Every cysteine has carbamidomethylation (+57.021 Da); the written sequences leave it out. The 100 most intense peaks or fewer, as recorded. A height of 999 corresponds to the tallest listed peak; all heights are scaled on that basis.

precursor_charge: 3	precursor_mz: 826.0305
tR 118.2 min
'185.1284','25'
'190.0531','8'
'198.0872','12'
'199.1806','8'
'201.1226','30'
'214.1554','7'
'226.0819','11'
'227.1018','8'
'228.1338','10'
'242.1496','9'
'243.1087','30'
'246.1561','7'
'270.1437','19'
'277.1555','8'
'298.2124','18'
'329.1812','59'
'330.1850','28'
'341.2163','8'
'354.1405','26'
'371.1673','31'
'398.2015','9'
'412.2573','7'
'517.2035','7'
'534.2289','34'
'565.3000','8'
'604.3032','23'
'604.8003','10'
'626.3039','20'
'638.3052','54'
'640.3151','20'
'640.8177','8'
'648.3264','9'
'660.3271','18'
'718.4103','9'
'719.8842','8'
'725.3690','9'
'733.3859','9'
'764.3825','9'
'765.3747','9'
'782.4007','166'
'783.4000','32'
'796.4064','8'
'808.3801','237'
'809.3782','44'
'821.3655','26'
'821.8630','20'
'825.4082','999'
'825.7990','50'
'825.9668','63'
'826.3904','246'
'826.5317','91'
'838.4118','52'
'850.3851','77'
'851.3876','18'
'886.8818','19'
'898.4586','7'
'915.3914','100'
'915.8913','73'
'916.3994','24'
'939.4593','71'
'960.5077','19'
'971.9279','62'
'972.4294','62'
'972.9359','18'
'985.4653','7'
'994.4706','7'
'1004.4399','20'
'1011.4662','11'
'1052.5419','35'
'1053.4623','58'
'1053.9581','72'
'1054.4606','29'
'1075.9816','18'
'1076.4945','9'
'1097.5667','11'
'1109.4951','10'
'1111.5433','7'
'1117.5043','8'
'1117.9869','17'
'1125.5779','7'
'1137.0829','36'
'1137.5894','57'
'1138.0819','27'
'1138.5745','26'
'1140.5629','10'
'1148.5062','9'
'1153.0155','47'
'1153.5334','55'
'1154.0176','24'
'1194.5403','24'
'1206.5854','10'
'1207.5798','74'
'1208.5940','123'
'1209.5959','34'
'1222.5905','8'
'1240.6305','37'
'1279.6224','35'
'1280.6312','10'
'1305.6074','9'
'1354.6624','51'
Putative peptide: [+43.0058]-QAQYLGMSCDGPFKPDHYRY
Chance of being right: 99%
Mods: carbamylation on the N-terminus
Molecular formula: C109H154N30O33S2
Calculated monoisotopic mass: 2475.0736 Da
Mass error: -1.6 ppm
Cleavages seen: 11 of 19
Protein's organism: Homo sapiens
Observed mass: 2475.070 Da
Matched peaks: 226.0819 -> b2-NH3, 243.1087 -> b2, 354.1405 -> b3-NH3, 371.1673 -> b3, 517.2035 -> b4-NH3, 534.2289 -> b4, 638.3052 -> y4, 640.3151 -> y10++, 640.8177 -> y10++ isotope, 821.3655 -> y13++, 821.8630 -> y13++ isotope, 850.3851 -> y6, 851.3876 -> y6 isotope, 886.8818 -> y14++, 915.3914 -> y15++, 915.8913 -> y15++ isotope, 916.3994 -> y15++ 2nd isotope, 971.9279 -> y16++, 972.4294 -> y16++ isotope, 972.9359 -> y16++ 2nd isotope, 1053.4623 -> y17++, 1053.9581 -> y17++ isotope, 1054.4606 -> y17++ 2nd isotope, 1117.5043 -> y18++, 1153.0155 -> y19++, 1222.5905 -> y9, 1279.6224 -> y10, 1280.6312 -> y10 isotope

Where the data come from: Species sampled: Homo sapiens. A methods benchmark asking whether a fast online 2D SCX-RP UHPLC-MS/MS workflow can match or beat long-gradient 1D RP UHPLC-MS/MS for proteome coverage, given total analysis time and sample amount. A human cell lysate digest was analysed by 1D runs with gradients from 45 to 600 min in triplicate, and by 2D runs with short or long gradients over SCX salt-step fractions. Experimental condition: material: cell lysate tryptic digest; method: 1D RP UHPLC-MS/MS, 240 min gradient. Peptide fragmentation: HCD.